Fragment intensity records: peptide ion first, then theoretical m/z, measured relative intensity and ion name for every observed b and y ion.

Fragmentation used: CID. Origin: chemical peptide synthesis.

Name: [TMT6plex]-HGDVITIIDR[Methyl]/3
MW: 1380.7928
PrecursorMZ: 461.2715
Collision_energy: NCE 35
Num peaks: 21
189.1346 40 y(1)
265.6685 30 y(4)^2+
270.1424 30 b(3)^2+
304.1616 90 y(2)
316.1923 140 y(5)^2+
319.6766 250 b(4)^2+
367.2291 20 b(1)
372.7343 70 y(6)^2+
376.2186 350 b(5)^2+
417.2456 999 y(3)
424.2506 10 b(2)
426.7425 410 b(6)^2+
483.2845 70 b(7)^2+
530.3297 340 y(4)
539.2775 80 b(3)
597.3400 30 b(9)^2+
631.3774 569 y(5)
638.3459 290 b(4)
744.4614 50 y(6)
751.4300 150 b(5)
852.4777 30 b(6)

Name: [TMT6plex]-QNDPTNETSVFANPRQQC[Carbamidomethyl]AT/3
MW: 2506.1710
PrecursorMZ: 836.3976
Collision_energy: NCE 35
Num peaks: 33
358.2288 13 b(1)
430.7058 26 y(7)^2+
472.2717 13 b(2)
479.1919 53 y(4)
487.7273 53 y(8)^2+
587.2986 39 b(3)
596.7800 53 y(10)^2+
607.2504 79 y(5)
646.3142 39 y(11)^2+
689.8303 92 y(12)^2+
740.3541 197 y(13)^2+
763.3516 131 y(6)
785.3991 197 b(5)
804.8754 999 y(14)^2+
860.4043 460 y(7)
899.4420 39 b(6)
912.4207 39 y(16)^2+
950.9712 210 b(15)^2+
960.9471 13 y(17)^2+
974.4473 381 y(8)
1015.0005 210 b(16)^2+
1018.4605 26 y(18)^2+
1028.4846 118 b(7)
1045.4844 131 y(9)
1079.0298 250 b(17)^2+
1129.5323 92 b(8)
1159.0450 39 b(18)^2+
1192.5527 145 y(10)
1194.5636 39 b(19)^2+
1216.5643 53 b(9)
1291.6212 13 y(11)
1315.6327 131 b(10)
1462.7012 26 b(11)

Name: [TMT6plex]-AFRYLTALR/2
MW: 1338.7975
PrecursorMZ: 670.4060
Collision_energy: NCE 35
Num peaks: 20
230.6475 114 y(4)^2+
288.2030 23 y(2)
301.2073 91 b(1)
359.2401 45 y(3)
440.7657 45 b(5)^2+
448.2757 68 b(2)
460.2878 68 y(4)
491.2896 68 b(6)^2+
520.3060 68 y(8)^2+
526.8082 204 b(7)^2+
573.3719 91 y(5)
583.3502 477 b(8)^2+
604.3768 182 b(3)
736.4352 295 y(6)
767.4402 45 b(4)
880.5242 45 b(5)
981.5719 45 b(6)
1039.6047 23 y(8)
1052.6090 159 b(7)
1165.6931 999 b(8)

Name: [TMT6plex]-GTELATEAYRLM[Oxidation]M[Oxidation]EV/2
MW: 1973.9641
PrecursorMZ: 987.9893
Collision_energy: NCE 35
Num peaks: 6
517.2819 333 b(3)
630.3660 333 b(4)
701.4031 333 b(5)
791.4108 333 b(12)^2+
929.4498 999 b(14)^2+
931.4934 666 b(7)

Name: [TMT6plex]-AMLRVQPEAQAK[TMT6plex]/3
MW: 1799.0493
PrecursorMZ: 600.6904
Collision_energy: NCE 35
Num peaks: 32
301.2073 89 b(1)
351.2201 125 b(4)^2+
376.2757 410 y(1)
388.2292 18 y(5)^2+
400.7543 54 b(5)^2+
432.2478 143 b(2)
436.7556 232 y(6)^2+
447.3128 446 y(2)
464.7836 232 b(6)^2+
500.7849 71 y(7)^2+
513.3100 71 b(7)^2+
545.3318 196 b(3)
550.3191 71 y(8)^2+
575.3714 446 y(3)
577.8313 999 b(8)^2+
613.3499 125 b(9)^2+
628.3696 71 y(9)^2+
646.4086 589 y(4)
677.3792 357 b(10)^2+
684.9117 392 y(10)^2+
701.4330 36 b(4)
712.8977 214 b(11)^2+
750.4319 357 y(11)^2+
775.4511 125 y(5)
800.5014 232 b(5)
872.5039 464 y(6)
928.5600 143 b(6)
1000.5625 36 y(7)
1099.6309 54 y(8)
1154.6553 54 b(8)
1225.6925 18 b(9)
1353.7510 18 b(10)

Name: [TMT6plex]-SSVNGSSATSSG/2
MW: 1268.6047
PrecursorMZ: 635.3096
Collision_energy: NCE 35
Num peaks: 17
250.1034 39 y(3)
317.2022 13 b(1)
351.1510 65 y(4)
404.2343 26 b(2)
422.1881 39 y(5)
503.3027 91 b(3)
509.2202 78 y(6)
596.2522 39 y(7)
617.3456 999 b(4)
653.2737 26 y(8)
674.3671 26 b(5)
761.3991 104 b(6)
767.3166 91 y(9)
848.4312 65 b(7)
919.4683 195 b(8)
1020.5159 169 b(9)
1107.5480 26 b(10)

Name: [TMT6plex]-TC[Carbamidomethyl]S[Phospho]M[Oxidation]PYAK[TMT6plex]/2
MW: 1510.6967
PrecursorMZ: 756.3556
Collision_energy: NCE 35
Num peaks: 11
331.2179 10 b(1)
376.2757 70 y(1)
447.3128 10 y(2)
491.2485 20 b(2)
511.2350 10 y(6)^2+
610.3762 20 y(3)
658.2469 220 b(3)
707.4290 999 y(4)
805.2823 10 b(4)
854.4644 40 y(5)
1136.4355 20 b(7)

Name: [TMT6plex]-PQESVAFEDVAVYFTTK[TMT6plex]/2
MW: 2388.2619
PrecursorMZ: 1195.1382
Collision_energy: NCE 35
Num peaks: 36
376.2757 130 y(1)
455.2816 100 b(2)
477.3234 150 y(2)
578.3711 270 y(3)
579.3420 50 y(8)^2+
584.3242 320 b(3)
636.8555 20 y(9)^2+
671.3562 390 b(4)
725.4395 330 y(4)
770.4246 519 b(5)
774.9110 10 y(11)^2+
810.4296 20 y(12)^2+
841.4617 619 b(6)
888.5028 779 y(5)
903.4798 20 y(14)^2+
968.0011 20 y(15)^2+
987.5712 340 y(6)
988.5301 460 b(7)
1032.0304 20 y(16)^2+
1058.6084 460 y(7)
1117.5728 390 b(8)
1157.6768 739 y(8)
1232.5996 999 b(9)
1272.7037 270 y(9)
1331.6681 380 b(10)
1401.7463 270 y(10)
1402.7052 559 b(11)
1501.7736 450 b(12)
1548.8147 330 y(11)
1619.8518 410 y(12)
1664.8369 200 b(13)
1718.9203 100 y(13)
1805.9523 170 y(14)
1811.9053 120 b(14)
1912.9530 40 b(15)
1934.9949 50 y(15)

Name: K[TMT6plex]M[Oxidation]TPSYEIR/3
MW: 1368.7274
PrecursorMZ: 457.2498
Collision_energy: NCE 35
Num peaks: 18
175.1190 93 y(1)
253.1539 93 b(2)^2+
288.2030 441 y(2)
303.6778 441 b(3)^2+
382.7005 999 y(6)^2+
395.7202 70 b(5)^2+
417.2456 116 y(3)
433.2243 209 y(7)^2+
477.2518 70 b(6)^2+
505.3006 929 b(2)
506.7420 209 y(8)^2+
541.7731 70 b(7)^2+
580.3090 186 y(4)
598.3151 70 b(8)^2+
606.3483 302 b(3)
667.3409 163 y(5)
764.3937 767 y(6)
865.4414 46 y(7)

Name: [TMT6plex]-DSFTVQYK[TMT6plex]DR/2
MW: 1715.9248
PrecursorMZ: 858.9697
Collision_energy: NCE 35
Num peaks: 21
345.1971 120 b(1)
432.2292 40 b(2)
569.8245 20 y(7)^2+
579.2976 60 b(3)
643.3588 20 y(8)^2+
647.4038 30 y(3)
680.3453 60 b(4)
686.8748 999 y(9)^2+
714.4004 60 b(8)^2+
771.9139 689 b(9)^2+
779.4137 70 b(5)
810.4671 90 y(4)
907.4723 60 b(6)
938.5257 70 y(5)
1037.5941 60 y(6)
1070.5356 20 b(7)
1138.6418 80 y(7)
1285.7102 50 y(8)
1372.7422 100 y(9)
1427.7935 10 b(8)
1542.8204 310 b(9)

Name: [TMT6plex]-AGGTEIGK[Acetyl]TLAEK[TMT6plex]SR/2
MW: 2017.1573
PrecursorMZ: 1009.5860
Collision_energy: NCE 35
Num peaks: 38
301.2073 80 b(1)
358.2288 90 b(2)
415.2502 90 b(3)
516.2979 210 b(4)
517.3138 40 y(7)^2+
600.3453 30 b(10)^2+
602.3666 90 y(8)^2+
619.4089 490 y(3)
630.8773 70 y(9)^2+
645.3405 999 b(5)
687.4193 160 y(10)^2+
700.3851 20 b(12)^2+
748.4515 220 y(4)
751.9406 30 y(11)^2+
758.4246 480 b(6)
802.4645 100 y(12)^2+
815.4460 240 b(7)
819.4886 380 y(5)
830.9752 130 y(13)^2+
859.4859 360 y(14)^2+
879.0141 240 b(13)^2+
922.5301 569 b(14)^2+
932.5726 689 y(6)
985.5516 400 b(8)
1033.6204 440 y(7)
1086.5992 250 b(9)
1199.6833 210 b(10)
1203.7258 170 y(8)
1260.7473 989 y(9)
1270.7205 220 b(11)
1373.8314 649 y(10)
1399.7631 440 b(12)
1502.8740 180 y(11)
1603.9216 80 y(12)
1660.9431 110 y(13)
1717.9646 320 y(14)
1757.0209 90 b(13)
1844.0530 210 b(14)

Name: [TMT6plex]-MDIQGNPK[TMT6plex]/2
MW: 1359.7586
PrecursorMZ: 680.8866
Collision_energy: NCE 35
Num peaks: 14
361.2107 110 b(1)
376.2757 220 y(1)
473.3285 929 y(2)
476.2376 999 b(2)
587.3714 70 y(3)
589.3217 260 b(3)
644.3929 430 y(4)
717.3802 340 b(4)
772.4515 230 y(5)
774.4017 120 b(5)
885.5355 649 y(6)
888.4446 769 b(6)
985.4974 50 b(7)
1000.5625 250 y(7)